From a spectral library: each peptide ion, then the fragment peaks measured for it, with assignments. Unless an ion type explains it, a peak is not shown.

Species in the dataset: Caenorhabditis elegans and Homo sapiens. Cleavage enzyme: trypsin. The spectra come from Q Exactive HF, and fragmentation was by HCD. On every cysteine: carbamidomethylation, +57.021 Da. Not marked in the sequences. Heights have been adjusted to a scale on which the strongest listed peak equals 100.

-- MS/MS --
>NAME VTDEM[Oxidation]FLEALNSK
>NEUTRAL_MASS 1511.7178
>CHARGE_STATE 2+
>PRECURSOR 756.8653
#m/z | 相対強度 % | 帰属
120.080 | 91.6 | imm(F)
129.102 | 94.9 | y1-H2O
130.086 | 63.4 | y1-NH3
147.113 | 51.5 | y1
173.127 | 89.2 | a2
201.123 | 77.9 | b2
217.081 | 47.8 | internal TD
234.145 | 35.4 | y2
298.138 | 60.4 | b3-H2O
348.186 | 100.0 | y3
392.112 | 46.7 | internal DEM[Oxidation]
461.273 | 32.8 | y4
532.307 | 70.7 | y5
661.346 | 98.7 | y6
774.431 | 78.8 | y7
921.500 | 62.3 | y8
P(correct): 99%